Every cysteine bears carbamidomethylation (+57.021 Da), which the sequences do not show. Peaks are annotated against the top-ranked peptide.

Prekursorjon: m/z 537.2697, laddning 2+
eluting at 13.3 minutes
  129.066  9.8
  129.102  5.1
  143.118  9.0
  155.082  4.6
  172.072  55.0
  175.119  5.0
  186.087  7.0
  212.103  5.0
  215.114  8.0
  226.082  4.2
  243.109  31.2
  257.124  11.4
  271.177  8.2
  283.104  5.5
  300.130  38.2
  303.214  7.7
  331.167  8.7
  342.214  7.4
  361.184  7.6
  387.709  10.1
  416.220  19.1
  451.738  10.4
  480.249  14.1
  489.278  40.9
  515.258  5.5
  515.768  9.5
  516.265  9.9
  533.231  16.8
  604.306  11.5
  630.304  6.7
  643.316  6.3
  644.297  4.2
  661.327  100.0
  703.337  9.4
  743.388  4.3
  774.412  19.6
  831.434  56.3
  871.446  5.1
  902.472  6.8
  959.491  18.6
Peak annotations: 303.214 y2 +RK; 489.278 y4 +GE; 604.306 y5 +D; 661.327 y6 +G; 331.167 y6 2+; 774.412 y7 +L; 387.709 y7 2+; 831.434 y8 +G; 416.220 y8 2+; 902.472 y9 +A; 451.738 y9 2+; 959.491 y10 +G; 480.249 y10 2+; 172.072 b2 +[+43.0058]-AG; 243.109 b3 +A; 300.130 b4 +G; 129.102 y1-H2O; 643.316 y6-H2O; 644.297 y6-NH3; 215.114 a3; 129.066 internal GA; 186.087 internal GAG
Rank 1: [+43.0058]-AGAGLGDGERK
Chance of being right: 99%
Explained intensity: 78%; Backbone bonds with an ion: 8 of 10; Protein: Serrate RNA effector molecule homolog (SRRT, Q9BXP5); Species: Homo sapiens; Precursor neutral mass: 1072.525 Da

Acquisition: Sample from Homo sapiens. Conditions of this sample: clinical group: histologically normal; time: adult; material: monocytes; extract: basic reversed-phase peptide fractionation; method: basic reversed-phase fractionation, LTQ Orbitrap Elite; fraction: 06. The protease used was trypsin. Tandem mass spectra were obtained by HCD.